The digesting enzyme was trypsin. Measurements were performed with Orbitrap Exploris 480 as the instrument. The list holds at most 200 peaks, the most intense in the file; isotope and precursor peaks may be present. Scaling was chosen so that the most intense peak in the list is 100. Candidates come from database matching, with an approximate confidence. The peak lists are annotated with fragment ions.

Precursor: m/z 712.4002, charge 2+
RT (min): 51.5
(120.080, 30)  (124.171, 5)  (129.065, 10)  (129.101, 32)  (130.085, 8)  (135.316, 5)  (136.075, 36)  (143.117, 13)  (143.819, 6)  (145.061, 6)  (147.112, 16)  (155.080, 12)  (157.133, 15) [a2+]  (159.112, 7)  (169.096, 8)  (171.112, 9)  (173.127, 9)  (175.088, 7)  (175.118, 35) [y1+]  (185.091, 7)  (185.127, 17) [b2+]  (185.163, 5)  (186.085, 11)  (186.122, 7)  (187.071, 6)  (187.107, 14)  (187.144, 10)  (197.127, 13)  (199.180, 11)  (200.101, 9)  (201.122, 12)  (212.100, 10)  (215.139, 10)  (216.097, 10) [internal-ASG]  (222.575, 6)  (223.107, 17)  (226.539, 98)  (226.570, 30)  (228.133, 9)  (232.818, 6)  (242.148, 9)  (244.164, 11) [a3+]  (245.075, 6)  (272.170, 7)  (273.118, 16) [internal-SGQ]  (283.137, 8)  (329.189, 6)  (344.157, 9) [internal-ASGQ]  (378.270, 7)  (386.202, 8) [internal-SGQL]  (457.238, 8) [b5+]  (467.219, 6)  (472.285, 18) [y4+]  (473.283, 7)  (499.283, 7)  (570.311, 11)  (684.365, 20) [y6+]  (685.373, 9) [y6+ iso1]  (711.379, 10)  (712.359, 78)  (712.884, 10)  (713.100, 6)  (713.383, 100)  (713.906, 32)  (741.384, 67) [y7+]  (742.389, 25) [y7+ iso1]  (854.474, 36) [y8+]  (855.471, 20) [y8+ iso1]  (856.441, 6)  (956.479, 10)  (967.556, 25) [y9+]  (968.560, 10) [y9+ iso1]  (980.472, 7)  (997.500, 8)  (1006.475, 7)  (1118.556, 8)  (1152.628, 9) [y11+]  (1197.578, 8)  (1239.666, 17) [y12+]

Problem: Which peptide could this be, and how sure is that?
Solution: IASGQLLGPDTPVR
Posterior probability: 99%

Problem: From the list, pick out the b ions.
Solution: b2 and b5.

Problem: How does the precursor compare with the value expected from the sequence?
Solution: +1.9 ppm, based on a calculated m/z of 712.3988.

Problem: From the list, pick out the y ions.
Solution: y1, y4, y6, y7, y8, y9, y11 and y12.

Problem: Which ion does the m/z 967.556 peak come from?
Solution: m/z 967.556, ion y9+, the last 9 residues (LLGPDTPVR), charge 1+.